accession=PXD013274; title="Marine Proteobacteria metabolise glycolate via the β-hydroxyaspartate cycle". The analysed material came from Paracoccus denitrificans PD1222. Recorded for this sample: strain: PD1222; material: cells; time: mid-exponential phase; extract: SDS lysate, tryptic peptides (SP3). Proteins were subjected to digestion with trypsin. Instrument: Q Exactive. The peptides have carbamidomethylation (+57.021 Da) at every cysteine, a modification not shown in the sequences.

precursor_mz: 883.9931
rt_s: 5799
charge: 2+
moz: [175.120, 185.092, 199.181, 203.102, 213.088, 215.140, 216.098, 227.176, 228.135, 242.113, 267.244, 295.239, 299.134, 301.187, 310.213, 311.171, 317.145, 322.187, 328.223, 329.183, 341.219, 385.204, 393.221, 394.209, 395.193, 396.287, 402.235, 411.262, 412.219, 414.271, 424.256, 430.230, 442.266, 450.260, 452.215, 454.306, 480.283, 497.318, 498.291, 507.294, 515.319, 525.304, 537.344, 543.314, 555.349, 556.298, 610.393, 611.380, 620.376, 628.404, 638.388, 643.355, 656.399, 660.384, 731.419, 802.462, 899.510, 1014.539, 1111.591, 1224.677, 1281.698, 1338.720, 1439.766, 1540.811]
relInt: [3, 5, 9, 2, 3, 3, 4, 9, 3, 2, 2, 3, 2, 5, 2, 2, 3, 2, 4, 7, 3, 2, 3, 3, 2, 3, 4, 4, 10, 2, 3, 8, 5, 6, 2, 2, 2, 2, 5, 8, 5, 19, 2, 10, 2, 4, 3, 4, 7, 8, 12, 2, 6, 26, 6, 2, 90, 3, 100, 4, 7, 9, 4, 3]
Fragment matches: 175.120 is y1+, 322.187 is y2+, 393.221 is y3+, 660.384 is y6+, 731.419 is y7+, 802.462 is y8+, 899.510 is y9+, 450.260 is y9++, 1014.539 is y10+, 1111.591 is y11+, 556.298 is y11++, 1224.677 is y12+, 1281.698 is y13+, 1338.720 is y14+, 1439.766 is y15+, 1540.811 is y16+, 227.176 is b2+, 328.223 is b3+, 543.314 is b6+, 656.399 is b7+, 643.355 is y6-NH3+, 310.213 is b3-H2O+, 411.262 is b4-H2O+, 525.304 is b6-H2O+, 638.388 is b7-H2O+, 199.181 is a2+, 515.319 is a6+, 628.404 is a7+, 185.092 is PD-CO internal, 203.102 is TT internal, 213.088 is PD internal, 215.140 is LT internal, 216.098 is TGG internal, 228.135 is GGL internal, 317.145 is TTGG internal, 329.183 is TGGL internal, 394.209 is PAAPG internal, 452.215 is PDPAA internal, 507.294 is PAAPGL internal
Top candidate: LLTTGGLPDPAAPGLAFR
Estimated probability: 0.99
Modifications: none | Chemical formula: C81H131N21O23 | Calculated mass: 1765.9727 Da | Error: -0.6 ppm | Cleavages seen: 14 of 17 | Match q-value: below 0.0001 | Organism: Paracoccus denitrificans | Measured neutral mass: 1765.972 Da